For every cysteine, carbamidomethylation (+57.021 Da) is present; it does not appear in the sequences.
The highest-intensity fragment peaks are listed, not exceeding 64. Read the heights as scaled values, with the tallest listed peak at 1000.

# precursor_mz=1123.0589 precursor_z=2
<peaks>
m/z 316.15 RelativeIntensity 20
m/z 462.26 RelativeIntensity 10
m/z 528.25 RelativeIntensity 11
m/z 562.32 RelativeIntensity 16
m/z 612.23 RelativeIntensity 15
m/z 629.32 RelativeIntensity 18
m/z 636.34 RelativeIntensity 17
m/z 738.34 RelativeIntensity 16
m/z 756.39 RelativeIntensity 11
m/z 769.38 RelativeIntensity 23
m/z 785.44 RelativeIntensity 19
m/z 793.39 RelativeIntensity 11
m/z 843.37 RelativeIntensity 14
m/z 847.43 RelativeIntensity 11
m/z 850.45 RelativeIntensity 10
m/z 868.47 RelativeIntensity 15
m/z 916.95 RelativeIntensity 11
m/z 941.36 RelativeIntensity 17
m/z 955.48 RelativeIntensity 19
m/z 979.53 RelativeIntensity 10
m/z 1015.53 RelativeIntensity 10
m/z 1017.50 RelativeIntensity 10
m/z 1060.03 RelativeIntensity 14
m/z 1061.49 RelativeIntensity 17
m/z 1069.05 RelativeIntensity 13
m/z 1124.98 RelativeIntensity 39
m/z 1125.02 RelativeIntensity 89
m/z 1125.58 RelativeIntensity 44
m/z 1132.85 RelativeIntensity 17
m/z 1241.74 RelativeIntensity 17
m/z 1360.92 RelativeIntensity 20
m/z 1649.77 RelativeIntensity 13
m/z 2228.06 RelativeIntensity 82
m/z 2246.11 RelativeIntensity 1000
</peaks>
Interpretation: KANTPAADVSSAPLEEMASSLR
Probability correct: 60%
Measured neutral mass: 2244.103 Da
Labelled peaks:
b8	769.38
b10	955.48
b7-18	636.34
y7	793.39
y4	462.26
y9-18	1017.50
b9-18	850.45

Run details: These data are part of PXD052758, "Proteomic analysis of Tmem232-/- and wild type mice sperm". The sample derives from Mus musculus. Recorded for this sample: material: sperm from caudal epididymis; time: 8 weeks old; multiplexed genotypes: Tmem232 knockout and wild type. Cleavage enzyme: trypsin. Instrument for these spectra: timsTOF Pro. Fragment m/z values are singly charged equivalents where a charge could be assigned, and as recorded otherwise.